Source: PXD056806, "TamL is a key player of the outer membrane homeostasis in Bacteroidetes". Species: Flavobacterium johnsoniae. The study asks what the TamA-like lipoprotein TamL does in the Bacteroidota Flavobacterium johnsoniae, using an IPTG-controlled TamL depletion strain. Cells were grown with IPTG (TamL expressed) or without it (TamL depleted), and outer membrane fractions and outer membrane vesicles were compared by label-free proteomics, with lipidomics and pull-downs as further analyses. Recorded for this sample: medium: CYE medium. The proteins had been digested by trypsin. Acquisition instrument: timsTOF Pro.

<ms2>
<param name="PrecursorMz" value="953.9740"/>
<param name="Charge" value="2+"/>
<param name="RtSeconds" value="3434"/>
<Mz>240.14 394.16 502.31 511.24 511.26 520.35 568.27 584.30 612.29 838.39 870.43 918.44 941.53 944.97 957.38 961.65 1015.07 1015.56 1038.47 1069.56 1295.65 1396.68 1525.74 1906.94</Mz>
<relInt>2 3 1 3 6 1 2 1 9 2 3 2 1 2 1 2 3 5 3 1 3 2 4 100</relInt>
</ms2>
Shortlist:
  APAAAETPEEAPAAEEKPK (confidence 90%)
Mods: none
Precursor error: +0.8 ppm
Backbone bonds with an ion: 7 of 18
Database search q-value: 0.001
From protein: Uncharacterized protein (Fjoh_2533, A5FGV6)
Taxon: Flavobacterium johnsoniae
Matched peaks:
1906.94 p
612.29 b7
511.26 b6
1525.74 y14
1295.65 y12
1038.47 b11
240.14 b3
918.44 y18 2+
944.97 p-H2O 2+
1396.68 y13
838.39 b9
584.30 a7
1069.56 y10